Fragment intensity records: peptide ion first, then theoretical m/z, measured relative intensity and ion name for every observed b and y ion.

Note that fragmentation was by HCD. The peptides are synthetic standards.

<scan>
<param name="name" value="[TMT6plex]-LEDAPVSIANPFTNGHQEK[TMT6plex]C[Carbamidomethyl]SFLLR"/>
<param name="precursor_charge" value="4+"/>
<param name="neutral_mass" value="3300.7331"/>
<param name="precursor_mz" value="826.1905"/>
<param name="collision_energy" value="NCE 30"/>
<peakList>
<Peak mz="175.119" intensity="4.8" label="y1"/>
<Peak mz="587.324" intensity="14.3" label="b3"/>
<Peak mz="658.361" intensity="57.1" label="b4"/>
<Peak mz="688.361" intensity="33.3" label="y15+++"/>
<Peak mz="726.376" intensity="9.5" label="y16+++"/>
<Peak mz="795.418" intensity="4.8" label="y6"/>
<Peak mz="802.432" intensity="14.3" label="y11++"/>
<Peak mz="854.482" intensity="23.8" label="b6"/>
<Peak mz="859.454" intensity="9.5" label="y12++"/>
<Peak mz="909.978" intensity="19.0" label="y13++"/>
<Peak mz="941.514" intensity="38.1" label="b7"/>
<Peak mz="983.512" intensity="14.3" label="y14++"/>
<Peak mz="1032.038" intensity="100.0" label="y15++"/>
<Peak mz="1054.598" intensity="9.5" label="b8"/>
<Peak mz="1089.060" intensity="47.6" label="y16++"/>
<Peak mz="1124.578" intensity="28.6" label="y17++"/>
<Peak mz="1181.120" intensity="4.8" label="y18++"/>
<Peak mz="1224.636" intensity="9.5" label="y19++"/>
<Peak mz="1239.678" intensity="14.3" label="b10"/>
</peakList>
</scan>

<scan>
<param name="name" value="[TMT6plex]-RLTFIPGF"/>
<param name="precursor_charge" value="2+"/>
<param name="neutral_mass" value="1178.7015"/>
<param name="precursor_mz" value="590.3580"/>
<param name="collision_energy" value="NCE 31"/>
<peakList>
<Peak mz="166.086" intensity="5.0" label="y1"/>
<Peak mz="223.108" intensity="4.0" label="y2"/>
<Peak mz="320.160" intensity="90.0" label="y3"/>
<Peak mz="374.239" intensity="18.0" label="b4++"/>
<Peak mz="386.271" intensity="2.0" label="b1"/>
<Peak mz="430.781" intensity="44.0" label="b5++"/>
<Peak mz="433.245" intensity="3.0" label="y4"/>
<Peak mz="479.308" intensity="18.0" label="b6++"/>
<Peak mz="507.819" intensity="16.0" label="b7++"/>
<Peak mz="600.403" intensity="2.0" label="b3"/>
<Peak mz="747.471" intensity="36.0" label="b4"/>
<Peak mz="860.556" intensity="100.0" label="b5"/>
<Peak mz="1014.630" intensity="4.0" label="b7"/>
</peakList>
</scan>

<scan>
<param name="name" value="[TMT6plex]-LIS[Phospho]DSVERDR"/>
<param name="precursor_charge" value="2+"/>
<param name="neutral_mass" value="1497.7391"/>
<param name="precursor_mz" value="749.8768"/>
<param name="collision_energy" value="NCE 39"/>
<peakList>
<Peak mz="175.119" intensity="100.0" label="y1"/>
<Peak mz="290.146" intensity="16.0" label="y2"/>
<Peak mz="343.254" intensity="94.0" label="b1"/>
<Peak mz="381.199" intensity="4.0" label="y6++"/>
<Peak mz="456.338" intensity="25.0" label="b2"/>
<Peak mz="605.308" intensity="10.0" label="b8++"/>
<Peak mz="623.337" intensity="15.0" label="b3"/>
<Peak mz="674.358" intensity="6.0" label="y5"/>
<Peak mz="761.390" intensity="11.0" label="y6"/>
<Peak mz="1209.608" intensity="7.0" label="b8"/>
</peakList>
</scan>

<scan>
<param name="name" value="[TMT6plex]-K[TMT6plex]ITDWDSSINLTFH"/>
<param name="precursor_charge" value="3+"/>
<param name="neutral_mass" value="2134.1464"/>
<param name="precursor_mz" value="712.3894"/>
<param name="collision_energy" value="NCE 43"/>
<peakList>
<Peak mz="156.077" intensity="100.0" label="y1"/>
<Peak mz="294.218" intensity="7.0" label="b1++"/>
<Peak mz="303.145" intensity="13.0" label="y2"/>
<Peak mz="350.760" intensity="5.0" label="b2++"/>
<Peak mz="401.284" intensity="5.0" label="b3++"/>
<Peak mz="404.193" intensity="2.0" label="y3"/>
<Peak mz="458.797" intensity="54.0" label="b4++"/>
<Peak mz="551.837" intensity="5.0" label="b5++"/>
<Peak mz="587.428" intensity="7.0" label="b1"/>
<Peak mz="609.350" intensity="50.0" label="b6++"/>
<Peak mz="652.866" intensity="22.0" label="b7++"/>
<Peak mz="696.382" intensity="22.0" label="b8++"/>
<Peak mz="700.512" intensity="3.0" label="b2"/>
<Peak mz="744.404" intensity="2.0" label="y6"/>
<Peak mz="752.924" intensity="2.0" label="b9++"/>
<Peak mz="809.946" intensity="5.0" label="b10++"/>
<Peak mz="916.587" intensity="7.0" label="b4"/>
<Peak mz="1217.693" intensity="3.0" label="b6"/>
<Peak mz="1391.757" intensity="1.0" label="b8"/>
</peakList>
</scan>

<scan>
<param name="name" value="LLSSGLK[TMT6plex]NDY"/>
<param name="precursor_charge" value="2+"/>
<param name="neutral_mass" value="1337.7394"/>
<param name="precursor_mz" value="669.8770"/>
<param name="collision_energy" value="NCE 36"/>
<peakList>
<Peak mz="182.081" intensity="9.0" label="y1"/>
<Peak mz="227.175" intensity="31.0" label="b2"/>
<Peak mz="297.108" intensity="4.0" label="y2"/>
<Peak mz="314.207" intensity="5.0" label="b3"/>
<Peak mz="458.261" intensity="3.0" label="b5"/>
<Peak mz="768.409" intensity="46.0" label="y4"/>
<Peak mz="881.493" intensity="16.0" label="y5"/>
<Peak mz="928.603" intensity="6.0" label="b7"/>
<Peak mz="938.514" intensity="45.0" label="y6"/>
<Peak mz="1025.547" intensity="36.0" label="y7"/>
<Peak mz="1112.578" intensity="100.0" label="y8"/>
<Peak mz="1225.663" intensity="5.0" label="y9"/>
</peakList>
</scan>